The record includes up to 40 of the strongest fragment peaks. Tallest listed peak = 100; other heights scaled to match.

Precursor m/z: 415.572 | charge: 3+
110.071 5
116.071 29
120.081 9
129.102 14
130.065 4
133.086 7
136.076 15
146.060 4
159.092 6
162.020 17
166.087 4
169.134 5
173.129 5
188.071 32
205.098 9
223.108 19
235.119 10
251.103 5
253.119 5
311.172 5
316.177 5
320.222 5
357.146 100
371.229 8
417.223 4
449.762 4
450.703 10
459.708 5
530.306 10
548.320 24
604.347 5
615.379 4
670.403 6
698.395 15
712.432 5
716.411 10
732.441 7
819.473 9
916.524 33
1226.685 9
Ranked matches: {"QSLPSKTKVAW": "confident, 99%"}
PTMs: none | Calculated mass: 1243.6925 Da | Matched intensity: 16% | Bond coverage: 5 of 10 | Protein match: Mitogen-activated protein kinase 3 (MAPK3, P27361) | Organism: Homo sapiens | Precursor neutral mass: 1243.694 Da | Order taken from the database: Q1-L3, T7-A10
Identified fragments:
* 205.098 = y1
* 604.347 = y5
* 732.441 = y6
* 819.473 = y7
* 916.524 = y8
* 449.762 = y8-H2O²⁺
* 311.172 = b3-H2O
* 159.092 = Imm-W

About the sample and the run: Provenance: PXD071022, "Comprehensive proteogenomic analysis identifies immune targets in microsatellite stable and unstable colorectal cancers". The sample is from Homo sapiens. Recorded for this sample: material: primary tumor tissue (colon); clinical group: colorectal adenocarcinoma; extract: HLA class I peptides (W6/32 immunoprecipitation). Digestion: none; peptides measured without protease treatment. Note that the instrument was Orbitrap Ascend.